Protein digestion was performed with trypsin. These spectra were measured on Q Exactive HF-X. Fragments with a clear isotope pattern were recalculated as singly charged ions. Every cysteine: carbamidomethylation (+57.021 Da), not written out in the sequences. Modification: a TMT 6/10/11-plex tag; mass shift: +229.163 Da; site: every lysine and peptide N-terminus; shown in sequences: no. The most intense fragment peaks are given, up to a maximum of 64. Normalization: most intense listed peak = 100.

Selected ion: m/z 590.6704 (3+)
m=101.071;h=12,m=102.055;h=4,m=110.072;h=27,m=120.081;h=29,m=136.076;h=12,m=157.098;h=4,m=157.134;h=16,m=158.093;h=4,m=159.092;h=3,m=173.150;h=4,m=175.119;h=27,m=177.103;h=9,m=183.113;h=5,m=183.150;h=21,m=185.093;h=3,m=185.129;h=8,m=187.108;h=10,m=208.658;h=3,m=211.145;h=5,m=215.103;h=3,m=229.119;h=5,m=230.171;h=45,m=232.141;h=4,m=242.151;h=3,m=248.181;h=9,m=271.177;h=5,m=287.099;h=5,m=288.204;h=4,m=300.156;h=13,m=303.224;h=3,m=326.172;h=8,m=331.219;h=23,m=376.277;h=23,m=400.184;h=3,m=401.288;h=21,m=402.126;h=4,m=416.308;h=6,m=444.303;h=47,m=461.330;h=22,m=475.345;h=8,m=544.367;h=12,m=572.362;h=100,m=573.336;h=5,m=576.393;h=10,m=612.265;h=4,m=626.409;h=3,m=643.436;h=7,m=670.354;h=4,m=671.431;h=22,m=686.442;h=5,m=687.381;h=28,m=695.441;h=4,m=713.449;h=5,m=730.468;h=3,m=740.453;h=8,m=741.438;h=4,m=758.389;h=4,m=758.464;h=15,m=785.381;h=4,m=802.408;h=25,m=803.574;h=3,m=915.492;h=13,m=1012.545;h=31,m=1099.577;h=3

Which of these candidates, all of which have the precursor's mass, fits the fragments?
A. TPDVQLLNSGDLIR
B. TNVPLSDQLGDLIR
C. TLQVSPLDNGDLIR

The answer is C. Ion types: b and y; matched: 5 for A, 5 for B and 14 for C.

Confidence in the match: 99%
Fragment matches: b3 (572.36), b2 (444.30), intact tag (230.17), y9 (1012.55), y6 (687.38), y1 (175.12), y7 (802.41), b1 (331.22), b4 (671.43), y3 (401.29), internal PL-CO (183.15), b5 (758.46), y8 (915.49), imm(Q) (101.07), a3 (544.37), internal VS (187.11), b5-H2O (740.45), internal PLD (326.17), a4 (643.44), a2 (416.31), internal PL (211.15), y5 (573.34), internal DNG (287.10), internal LD (229.12), y2-NH3 (271.18), y2 (288.20), internal SP-CO (157.10), b5-NH3 (741.44), y1-NH3 (158.09), y6-NH3 (670.35), y7-NH3 (785.38), internal DNGD (402.13), internal PLDNGD (612.27), a1 (303.22), internal SP (185.09), y10 (1099.58), internal LDNG (400.18), a5 (730.47), internal LQ (242.15)